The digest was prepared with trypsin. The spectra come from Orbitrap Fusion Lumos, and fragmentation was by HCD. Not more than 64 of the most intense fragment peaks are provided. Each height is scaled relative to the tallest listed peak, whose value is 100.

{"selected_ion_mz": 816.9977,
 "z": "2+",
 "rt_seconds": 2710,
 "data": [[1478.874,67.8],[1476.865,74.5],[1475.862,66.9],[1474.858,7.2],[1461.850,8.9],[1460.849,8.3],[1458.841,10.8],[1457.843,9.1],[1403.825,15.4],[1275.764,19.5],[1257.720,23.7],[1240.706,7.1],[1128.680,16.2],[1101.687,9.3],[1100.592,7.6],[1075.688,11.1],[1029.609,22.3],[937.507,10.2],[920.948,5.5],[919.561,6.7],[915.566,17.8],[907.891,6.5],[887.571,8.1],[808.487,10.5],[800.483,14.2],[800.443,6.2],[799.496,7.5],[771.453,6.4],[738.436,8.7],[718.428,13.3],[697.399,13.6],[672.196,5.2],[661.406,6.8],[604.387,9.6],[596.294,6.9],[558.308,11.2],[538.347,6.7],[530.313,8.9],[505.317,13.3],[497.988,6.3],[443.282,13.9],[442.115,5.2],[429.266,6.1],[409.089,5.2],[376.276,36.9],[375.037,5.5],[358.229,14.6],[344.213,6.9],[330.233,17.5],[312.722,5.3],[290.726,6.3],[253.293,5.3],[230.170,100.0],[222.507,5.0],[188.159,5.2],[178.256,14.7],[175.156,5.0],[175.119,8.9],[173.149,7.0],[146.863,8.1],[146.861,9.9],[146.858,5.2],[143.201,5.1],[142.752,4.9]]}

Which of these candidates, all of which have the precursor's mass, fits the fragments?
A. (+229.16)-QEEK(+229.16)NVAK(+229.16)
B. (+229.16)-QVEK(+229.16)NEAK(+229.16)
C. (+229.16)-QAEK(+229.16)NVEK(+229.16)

Option C. Per candidate, the matched b and y ions number 4 for A, 4 for B and 14 for C.

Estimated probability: 99%
Explained peaks: 230.170 cleaved tag; 330.233 a1; 358.229 b1; 376.276 y1; 429.266 b2; 505.317 y2; 530.313 a3; 538.347 y5 2+; 558.308 b3; 604.387 y3; 718.428 y4; 808.487 precursor-NH3 2+; 887.571 a4; 915.566 b4; 1029.609 b5; 1075.688 y5; 1128.680 b6; 1257.720 b7; 1275.764 y7